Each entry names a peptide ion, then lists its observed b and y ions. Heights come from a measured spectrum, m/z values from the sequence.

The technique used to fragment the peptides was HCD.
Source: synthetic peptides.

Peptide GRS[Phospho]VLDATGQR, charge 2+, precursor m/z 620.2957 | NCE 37
532.28 : 100% (y5)
760.39 : 45% (y7)
175.12 : 35% (y1)
647.31 : 34% (y6)
859.46 : 31% (y8)
214.13 : 24% (b2)
461.25 : 12% (y4)
708.31 : 11% (b6)
360.20 : 8% (y3)
381.13 : 7% (b3)
593.28 : 6% (b5)
779.34 : 4% (b7)
303.18 : 2% (y2)
1026.46 : 2% (y9)

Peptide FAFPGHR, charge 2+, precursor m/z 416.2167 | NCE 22
466.25 : 100% (y4)
307.16 : 59% (y5 2+)
219.11 : 45% (b2)
613.32 : 36% (y5)
233.63 : 13% (y4 2+)
520.26 : 12% (b5)
684.36 : 12% (y6)
366.18 : 11% (b3)
369.20 : 7% (y3)
175.12 : 4% (y1)
342.68 : 4% (y6 2+)

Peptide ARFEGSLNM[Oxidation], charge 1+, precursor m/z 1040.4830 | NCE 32
504.26 : 100% (b4)
875.44 : 70% (b8)
228.15 : 19% (b2)
761.39 : 16% (b7)
648.31 : 15% (b6)
280.10 : 10% (y2)
375.21 : 8% (b3)
393.18 : 7% (y3)
166.05 : 4% (y1)

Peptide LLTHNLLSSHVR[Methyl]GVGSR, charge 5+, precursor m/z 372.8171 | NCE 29
528.29 : 100% (y10 2+)
484.77 : 38% (y9 2+)
372.73 : 33% (y7 2+)
441.26 : 30% (y8 2+)
584.83 : 24% (y11 2+)
698.39 : 23% (y13 2+)
294.51 : 18% (y8 3+)
511.62 : 12% (y14 3+)
641.37 : 11% (y12 2+)
579.32 : 10% (b5)
175.12 : 8% (y1)
475.26 : 7% (y5)
323.52 : 5% (y9 3+)
352.53 : 5% (y10 3+)
319.17 : 3% (y3)
323.19 : 3% (y6 2+)
418.24 : 2% (y4)

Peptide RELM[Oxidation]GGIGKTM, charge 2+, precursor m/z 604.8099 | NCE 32
773.40 : 100% (b7)
830.42 : 100% (b8)
530.28 : 93% (b10 2+)
958.51 : 61% (b9)
251.11 : 56% (y2)
660.31 : 32% (b6)
436.22 : 20% (y4)
150.06 : 19% (y1)
379.20 : 15% (y3)
546.27 : 15% (b4)
330.66 : 8% (b6 2+)
399.24 : 7% (b3)
923.47 : 7% (y9)
415.71 : 5% (b8 2+)
479.76 : 5% (b9 2+)
603.29 : 5% (b5)
302.15 : 3% (b5 2+)

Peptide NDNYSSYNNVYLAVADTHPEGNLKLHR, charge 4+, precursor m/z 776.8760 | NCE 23
967.52 : 100% (y17 2+)
829.44 : 75% (y15 2+)
744.39 : 50% (y13 2+)
793.92 : 50% (y14 2+)
885.98 : 50% (y16 2+)
230.08 : 25% (b2)
866.77 : 25% (y23 3+)
344.12 : 17% (b3)
507.18 : 17% (b4)
708.87 : 17% (y12 2+)
1017.05 : 17% (y18 2+)
645.35 : 8% (y17 3+)
651.36 : 8% (y11 2+)
754.40 : 8% (y20 3+)
837.76 : 8% (y22 3+)

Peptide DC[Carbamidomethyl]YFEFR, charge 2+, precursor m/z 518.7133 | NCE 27
761.36 : 100% (y5)
598.30 : 62% (y4)
276.06 : 47% (b2)
451.23 : 20% (y3)
322.19 : 19% (y2)
439.13 : 6% (b3)
461.20 : 6% (y6 2+)
175.12 : 5% (y1)
381.18 : 2% (y5 2+)

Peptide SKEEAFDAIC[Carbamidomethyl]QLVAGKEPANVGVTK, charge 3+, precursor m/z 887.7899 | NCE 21
1223.62 : 100% (y23 2+)
216.13 : 58% (b2)
985.52 : 51% (y19 2+)
1059.06 : 51% (y20 2+)
1094.58 : 51% (y21 2+)
1159.10 : 38% (y22 2+)
938.96 : 37% (b17 2+)
785.45 : 36% (y8)
1170.65 : 30% (y12)
928.01 : 25% (y18 2+)
835.95 : 23% (y16 2+)
345.18 : 22% (b3)
914.49 : 22% (y9)
545.26 : 21% (b5)
807.35 : 21% (b7)
474.22 : 20% (b4)
874.44 : 20% (b16 2+)
692.33 : 17% (b6)
1099.61 : 15% (y11)
248.16 : 14% (y2)
892.49 : 14% (y17 2+)
991.47 : 12% (b9)
585.83 : 11% (y12 2+)
696.83 : 11% (b12 2+)
1207.60 : 11% (b23 2+)
755.93 : 10% (y15 2+)
746.36 : 7% (b13 2+)

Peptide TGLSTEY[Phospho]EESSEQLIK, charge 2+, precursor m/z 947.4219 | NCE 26
1305.56 : 100% (y10)
1062.53 : 86% (y9)
804.45 : 68% (y7)
1535.65 : 66% (y12)
933.49 : 54% (y8)
811.85 : 51% (y13 2+)
1434.60 : 51% (y11)
768.33 : 46% (y12 2+)
147.11 : 45% (y1)
260.20 : 45% (y2)
272.16 : 45% (b3)
717.41 : 41% (y6)
373.28 : 30% (y3)
359.19 : 28% (b4)
1622.68 : 28% (y13)
501.34 : 26% (y4)
868.39 : 26% (y14 2+)
896.90 : 13% (y15 2+)
589.28 : 11% (b6)
832.31 : 11% (b7)
1090.40 : 11% (b9)
460.24 : 10% (b5)
630.38 : 9% (y5)
159.08 : 8% (b2)
1634.65 : 8% (b14)

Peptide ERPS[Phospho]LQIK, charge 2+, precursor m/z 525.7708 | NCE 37
147.11 : 100% (y1)
260.20 : 33% (y2)
286.15 : 31% (b2)
791.34 : 20% (b6)

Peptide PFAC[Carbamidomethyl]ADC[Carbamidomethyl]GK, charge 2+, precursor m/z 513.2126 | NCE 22
781.30 : 100% (y7)
245.13 : 47% (b2)
928.37 : 36% (y8)
710.26 : 26% (y6)
364.16 : 20% (y3)
316.17 : 19% (b3)
662.26 : 14% (b6)
550.23 : 12% (y5)
464.69 : 7% (y8 2+)
476.20 : 5% (b4)
479.19 : 5% (y4)
147.11 : 4% (y1)
204.13 : 3% (y2)
547.23 : 3% (b5)

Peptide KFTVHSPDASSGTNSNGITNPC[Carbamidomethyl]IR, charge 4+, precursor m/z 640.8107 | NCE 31
760.38 : 100% (y6)
545.29 : 63% (y4)
659.33 : 30% (y5)
844.39 : 18% (b17 2+)
930.48 : 12% (y8)
273.15 : 11% (y4 2+)
563.26 : 11% (b17 3+)
175.12 : 10% (y1)
700.38 : 10% (b6)
715.34 : 10% (b14 2+)
613.35 : 8% (b5)
658.32 : 8% (b13 2+)
607.79 : 7% (b12 2+)
758.85 : 7% (b15 2+)
873.46 : 7% (y7)
535.77 : 6% (b10 2+)
448.23 : 5% (y3)
456.73 : 5% (b8 2+)
492.25 : 5% (b9 2+)
350.69 : 4% (b6 2+)
506.24 : 4% (b15 3+)
579.28 : 4% (b11 2+)
288.20 : 3% (y2)
307.18 : 3% (b5 2+)
476.29 : 3% (b4)
623.30 : 3% (y11 2+)
912.46 : 3% (b8)
983.49 : 3% (b9)
1044.53 : 3% (y9)
276.17 : 2% (b2)
330.17 : 2% (y5 2+)
815.88 : 2% (b16 2+)
900.93 : 2% (b18 2+)
1070.53 : 2% (b10)
380.69 : 1% (y6 2+)
811.38 : 1% (y23 3+)
1214.58 : 1% (b12)

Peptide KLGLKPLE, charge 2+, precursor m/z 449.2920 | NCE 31
358.20 : 100% (y3)
656.40 : 67% (y6)
769.48 : 56% (y7)
486.29 : 28% (y4)
242.19 : 25% (b2)
412.29 : 25% (b4)
540.39 : 25% (b5)
148.06 : 17% (y1)
261.14 : 17% (y2)
299.21 : 14% (b3)
375.77 : 8% (b7 2+)
750.52 : 8% (b7)
319.22 : 6% (b6 2+)
599.38 : 6% (y5)
637.44 : 3% (b6)

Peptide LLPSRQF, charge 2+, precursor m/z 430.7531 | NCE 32
634.33 : 100% (y5)
317.67 : 51% (y5 2+)
537.28 : 29% (y4)
227.18 : 7% (b2)
450.25 : 3% (y3)
166.09 : 2% (y1)
747.41 : 2% (y6)